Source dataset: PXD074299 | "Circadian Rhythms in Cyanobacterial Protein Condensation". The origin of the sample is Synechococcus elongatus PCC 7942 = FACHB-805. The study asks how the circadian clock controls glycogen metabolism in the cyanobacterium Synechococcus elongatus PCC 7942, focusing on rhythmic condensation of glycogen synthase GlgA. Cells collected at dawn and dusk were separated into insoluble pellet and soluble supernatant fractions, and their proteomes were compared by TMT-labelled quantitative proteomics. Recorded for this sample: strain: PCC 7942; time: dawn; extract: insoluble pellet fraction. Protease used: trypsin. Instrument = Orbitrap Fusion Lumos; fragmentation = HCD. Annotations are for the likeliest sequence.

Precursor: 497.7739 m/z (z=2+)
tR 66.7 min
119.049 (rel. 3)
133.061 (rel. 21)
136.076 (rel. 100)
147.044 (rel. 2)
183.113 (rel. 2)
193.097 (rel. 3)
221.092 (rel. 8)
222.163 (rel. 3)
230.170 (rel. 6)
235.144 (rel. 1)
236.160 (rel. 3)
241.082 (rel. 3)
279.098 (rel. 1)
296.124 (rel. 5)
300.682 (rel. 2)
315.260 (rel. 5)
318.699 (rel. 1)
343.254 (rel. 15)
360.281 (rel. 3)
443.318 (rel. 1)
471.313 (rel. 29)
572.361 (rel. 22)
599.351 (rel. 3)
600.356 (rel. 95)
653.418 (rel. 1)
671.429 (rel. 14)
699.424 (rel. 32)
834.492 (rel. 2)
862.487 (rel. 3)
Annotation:
mz,ion
133.061,y2
296.124,y3
343.254,b1
471.313,b2
600.356,b3
699.424,b4
862.487,b5
315.260,a1
443.318,a2
572.361,a3
671.429,a4
834.492,a5
193.097,internal-YG-CO
221.092,internal-YG
136.076,imm Y
230.170,tag ion
Peptide matches:
#1 [TMT6plex]-IQEVYGG (0.99)
Modified residues: a TMT 6/10/11-plex tag on the N-terminus; Calculated monoisotopic mass: 993.5334 Da; Mass error: -0.2 ppm; Bond coverage: 5 of 6; Protein: Large ribosomal subunit protein uL4 (rplD, Q31L08); Position in protein: 204-210; Protein's organism: Synechococcus elongatus; Neutral mass: 993.533 Da; Residues whose order the peaks leave open: none